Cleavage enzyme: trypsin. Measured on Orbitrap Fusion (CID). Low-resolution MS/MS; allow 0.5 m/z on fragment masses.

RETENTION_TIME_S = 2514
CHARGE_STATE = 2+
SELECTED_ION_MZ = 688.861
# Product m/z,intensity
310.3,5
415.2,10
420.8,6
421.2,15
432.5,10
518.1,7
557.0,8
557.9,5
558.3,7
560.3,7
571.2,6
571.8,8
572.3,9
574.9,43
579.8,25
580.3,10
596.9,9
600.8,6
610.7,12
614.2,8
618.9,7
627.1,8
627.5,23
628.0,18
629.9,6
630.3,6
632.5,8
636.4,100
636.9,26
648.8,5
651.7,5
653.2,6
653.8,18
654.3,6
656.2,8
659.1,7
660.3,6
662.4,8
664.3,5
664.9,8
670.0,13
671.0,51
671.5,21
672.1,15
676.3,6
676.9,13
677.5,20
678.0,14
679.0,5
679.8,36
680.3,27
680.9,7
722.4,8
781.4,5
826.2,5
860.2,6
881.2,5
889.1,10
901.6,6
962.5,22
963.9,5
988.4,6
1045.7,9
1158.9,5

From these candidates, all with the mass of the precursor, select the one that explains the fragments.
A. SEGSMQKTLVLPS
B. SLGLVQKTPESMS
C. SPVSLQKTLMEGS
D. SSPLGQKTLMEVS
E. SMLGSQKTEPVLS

E, i.e. SMLGSQKTEPVLS. Matched b and y ions: 4 for A, 4 for B, 4 for C, 2 for D and 8 for E.

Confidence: firm, 99%
Peak assignments: y4 415.2, y11++ or b11++ 579.8, b12++ or y12-H2O++ 636.4, precursor-H2O++ 679.8, y8 901.6, b9 962.5, y9 988.4, y10 1045.7